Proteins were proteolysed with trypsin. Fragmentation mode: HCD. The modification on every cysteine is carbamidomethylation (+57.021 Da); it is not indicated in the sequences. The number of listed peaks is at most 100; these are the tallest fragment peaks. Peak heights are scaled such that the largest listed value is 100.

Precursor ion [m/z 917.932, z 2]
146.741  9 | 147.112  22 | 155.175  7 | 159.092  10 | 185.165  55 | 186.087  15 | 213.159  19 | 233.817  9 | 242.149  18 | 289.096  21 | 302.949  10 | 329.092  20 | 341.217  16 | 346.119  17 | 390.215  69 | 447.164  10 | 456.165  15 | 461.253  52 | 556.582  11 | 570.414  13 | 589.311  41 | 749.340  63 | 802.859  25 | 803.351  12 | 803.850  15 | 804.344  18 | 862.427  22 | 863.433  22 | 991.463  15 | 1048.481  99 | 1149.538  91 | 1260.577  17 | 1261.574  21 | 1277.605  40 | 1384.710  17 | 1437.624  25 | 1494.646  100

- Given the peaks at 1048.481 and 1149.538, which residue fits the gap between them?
  The observed gap, 101.057, agrees with the residue mass of threonine (T), 101.048.

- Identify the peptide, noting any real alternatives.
  VLQGCQTGELCQAGWK
P(correct): 0.99

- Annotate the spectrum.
  1494.646	y13
1048.481	y9
1149.538	y10
390.215	y3
749.340	y6
185.165	a2
461.253	y4
589.311	y5
1277.605	y11
802.859	y14-H2O(2+)
1437.624	y12
863.433	y7+i
862.427	y7
147.112	y1
1261.574	y11-NH3+i
289.096	internal CQ
213.159	b2
242.149	internal LQ
1260.577	y11-NH3
346.119	internal QGC
341.217	b3
803.850	y14-NH3(2+)+i
991.463	y8
186.087	internal QG
803.351	y14-NH3(2+)
159.092	immonium W
447.164	internal GCQT

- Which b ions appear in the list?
  b2 and b3.